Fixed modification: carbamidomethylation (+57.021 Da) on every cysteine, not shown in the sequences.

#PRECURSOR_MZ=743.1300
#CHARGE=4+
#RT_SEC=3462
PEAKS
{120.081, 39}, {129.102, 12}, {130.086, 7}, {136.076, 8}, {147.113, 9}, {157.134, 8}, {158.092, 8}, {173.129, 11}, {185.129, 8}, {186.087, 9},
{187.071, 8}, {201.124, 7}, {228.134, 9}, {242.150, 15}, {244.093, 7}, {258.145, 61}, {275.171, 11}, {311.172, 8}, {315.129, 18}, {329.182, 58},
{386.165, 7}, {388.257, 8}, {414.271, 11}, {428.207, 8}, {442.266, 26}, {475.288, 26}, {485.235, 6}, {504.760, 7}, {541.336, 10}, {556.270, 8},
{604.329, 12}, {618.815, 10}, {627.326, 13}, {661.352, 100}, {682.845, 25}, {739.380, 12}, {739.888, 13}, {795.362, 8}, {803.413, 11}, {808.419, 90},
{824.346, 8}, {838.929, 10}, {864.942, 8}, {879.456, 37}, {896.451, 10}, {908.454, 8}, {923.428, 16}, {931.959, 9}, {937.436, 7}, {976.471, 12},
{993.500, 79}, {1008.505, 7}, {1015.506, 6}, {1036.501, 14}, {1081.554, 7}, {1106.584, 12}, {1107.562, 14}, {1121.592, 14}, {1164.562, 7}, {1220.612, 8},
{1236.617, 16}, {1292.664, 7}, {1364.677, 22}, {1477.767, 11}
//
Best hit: SGLAIVSQHDLDQLQADAINAFGESLQK isolated at M+1 (high)
PTMs: none
Chemical formula: C128H206N36O45
Explained intensity: 86%
Source protein: Nuclear pore complex protein Nup205 (NUP205, Q92621)
Observed mass: 2968.491 Da (M+1 peak)
Residues whose order the peaks leave open: S1-L3, S7-D10
Peak annotations: Imm-F 120.08; y1-H2O 129.10; y1-NH3 130.09; y1 147.11; internal LA-CO 157.13; internal NA-CO 158.09; internal SL-CO 173.13; internal LA 185.13; internal NA 186.09; internal AD 187.07; internal SL 201.12; internal IN 228.13; internal QL 242.15; internal DQ 244.09; b3 258.15; y2 275.17; b4-H2O 311.17; internal QAD 315.13; b4 329.18; internal QADA 386.17; y3 388.26; a5 414.27; b5 442.27; y4 475.29; internal DQLQ 485.24; b10++ 504.76; b6 541.34; y5 604.33; b12++ 618.82; y6 661.35; b13++ 682.85; b14++ 739.38; b14++ iso1 739.89; b15++ 803.41; y7 808.42; b16++ 838.93; y8 879.46; b17++ 896.45; b18++ 931.96; y9-NH3 976.47; y9 993.50; b10 1008.51; y10 1106.58; b11 1121.59; b12 1236.62; b13 1364.68; b14 1477.77

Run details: The sample was sourced from Homo sapiens. Protein digestion was performed with trypsin. Precursors were fragmented using HCD.